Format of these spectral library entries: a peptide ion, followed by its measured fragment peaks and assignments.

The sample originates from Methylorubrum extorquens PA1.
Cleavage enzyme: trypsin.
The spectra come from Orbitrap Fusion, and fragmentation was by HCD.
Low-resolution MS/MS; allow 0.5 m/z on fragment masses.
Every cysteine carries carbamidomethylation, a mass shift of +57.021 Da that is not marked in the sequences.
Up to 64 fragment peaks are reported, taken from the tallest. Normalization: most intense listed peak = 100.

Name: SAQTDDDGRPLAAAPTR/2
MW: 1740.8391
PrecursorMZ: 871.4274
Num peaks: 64
175.09 10 y1
356.21 6 y3-NH3
373.29 5 y3
444.30 7 y4
483.59 7
505.40 100 y10(2+)
506.73 8
515.34 4 y5
525.99 4
537.48 4
544.62 5
558.90 4
562.92 48 y11(2+)
577.39 7
584.36 4
596.88 5
606.78 8
618.30 5 b6
620.24 38 y12(2+)
620.92 16
636.32 4
640.74 10
643.76 8
649.09 4
655.51 5
660.98 5
669.87 4
676.81 6
681.49 5 y7-H2O
728.08 7
729.51 6
736.46 7
741.56 6
752.35 5
753.50 4
758.53 9
769.12 6
777.57 5
781.09 6
784.25 5
785.06 5
787.02 4
793.09 6
796.56 21 y8
797.54 5 y8 isotope
806.78 6
808.59 5
827.40 10
832.15 4
835.81 6
838.72 6
839.38 5
843.85 5
849.73 11
850.49 5
853.46 11
859.61 4
862.62 42 prec-H2O(2+)
863.53 6
873.54 16
946.43 18 b9
1009.64 4 y10
1012.55 4
1369.69 5 b14
Est. probability: 0.99

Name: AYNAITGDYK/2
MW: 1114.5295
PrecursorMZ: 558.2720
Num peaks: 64
129.25 52
130.13 13
136.04 53 imm(Y)
137.13 10
147.08 18 y1
157.47 11
158.18 18
159.21 10
175.18 16
184.21 11
186.16 10
200.12 18
201.18 12
207.19 100 a2
215.22 10
235.11 44 b2
237.12 30
254.10 10
257.31 11
278.06 13
301.27 13
304.17 12
310.16 47 y2
322.11 16
331.29 11
349.16 30 b3
355.12 10
375.30 11
387.22 10
397.16 12
409.17 34
412.23 12
420.20 11 b4
454.54 10
456.81 10
482.24 23 y4
515.10 12
527.68 13
530.28 10
532.77 11
540.11 14
549.20 28 prec-H2O(2+)
550.17 12
565.34 11
583.26 52 y5
591.22 12
642.65 34
659.69 13
672.46 10
696.36 56 y6
697.34 17 y6 isotope
703.59 10
704.59 12
739.38 17
740.43 16
767.45 15 y7
814.59 11
881.61 41 y8
882.61 15 y8 isotope
898.47 11
915.63 17
916.58 21
917.71 11
925.49 11
Est. probability: 0.99

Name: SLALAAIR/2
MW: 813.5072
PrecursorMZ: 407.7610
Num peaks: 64
115.28 10
117.19 8
120.23 20
129.29 19
143.10 16
147.16 10
157.11 33 y1-H2O
159.18 8
169.05 17
170.99 12
173.08 100 a2
175.07 40 y1
183.14 9 b2-H2O
185.16 20
189.10 11
199.38 11
201.13 46 b2
213.17 8
214.10 19
215.17 10
235.29 9
243.06 9
244.08 12 a3
254.08 8 b3-H2O
256.16 12
267.48 13
270.08 17
271.20 16
272.11 25 b3
284.17 8
286.63 8
287.25 10
302.08 8
308.20 9
317.08 8
318.42 8
319.20 22
320.01 8
327.27 11
329.71 9
344.09 8
351.05 8
353.19 8
359.16 11 y3
361.00 11
365.08 46
368.20 8 b4-NH3
402.11 14
415.11 10
430.38 35 y4
448.04 10
460.37 8
501.36 30
531.31 52
532.46 8
543.38 43 y5
544.37 9 y5 isotope
572.44 9
573.38 38
601.59 9
614.45 77 y6
615.52 27 y6 isotope
630.40 22
671.54 9
Est. probability: 0.95

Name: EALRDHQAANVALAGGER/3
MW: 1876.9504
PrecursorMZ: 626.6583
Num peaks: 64
129.22 8
136.13 6
175.07 11 y1
186.08 8
200.34 8
201.14 13 b2
314.24 12 b3
361.05 8
412.21 21
416.61 17
417.75 33
418.59 8
425.82 87 b7(2+)
426.57 8
452.25 21 b4-H2O or b8-H2O(2+)
453.16 8
454.39 6
461.44 83 b8(2+)
474.78 8
488.03 10 b9-H2O(2+) or b14(3+)
489.32 39 y5
490.17 12 y5 isotope
496.74 55 b9(2+)
522.43 7 y15(3+)
527.04 23
530.89 6
545.20 15
545.83 16
553.92 100 b10(2+)
580.86 22
589.47 17
594.49 19 b11-H2O(2+)
598.45 9
602.36 48 y6
603.40 61 b11(2+)
604.01 14
605.03 6
615.32 25
617.92 22
621.38 25
630.39 29
639.10 29 b12(2+)
673.43 76 y7
674.42 30 y7 isotope
681.62 33
682.53 11
683.55 8
684.43 10
721.51 7
722.51 20
730.96 7 b14(2+)
772.59 15 y8
783.02 9 y15(2+)
850.52 7 b7
867.69 17
868.63 17
869.47 13
886.55 19 y9
887.62 11 y9 isotope
938.65 22
939.60 11
957.50 14 y10
1009.69 9
1029.74 8
Est. probability: 0.99

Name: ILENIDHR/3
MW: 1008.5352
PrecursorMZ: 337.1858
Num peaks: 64
110.27 5
119.22 4
129.11 13
136.07 40
137.16 6
143.15 4
147.02 4
155.11 5
156.29 5
157.19 10
158.09 6
171.19 12
175.18 52 y1
181.11 4
183.19 4
196.96 4
199.21 30 a2
200.14 13
201.24 8
215.05 25
226.07 10
227.18 4
229.14 4
235.19 12
243.06 14
244.16 6
257.44 4
270.73 6 y4(2+)
274.22 15
275.49 8
277.01 7
286.13 5
294.16 12 y2-H2O
295.22 4
303.17 5
310.96 6
312.15 100 y2
313.21 18
314.54 6
319.08 4
323.83 4
327.86 5
357.14 7
373.73 6
374.73 7
383.18 11 y6-H2O(2+)
383.87 4
403.27 4
410.19 4
416.28 5
427.16 16 y3
502.33 8
517.38 13
540.34 6 y4
559.32 34
560.22 15
561.32 5
620.29 4
628.49 5
646.52 18
647.51 5
654.31 14 y5
655.37 8
783.49 4 y6
Est. probability: 0.99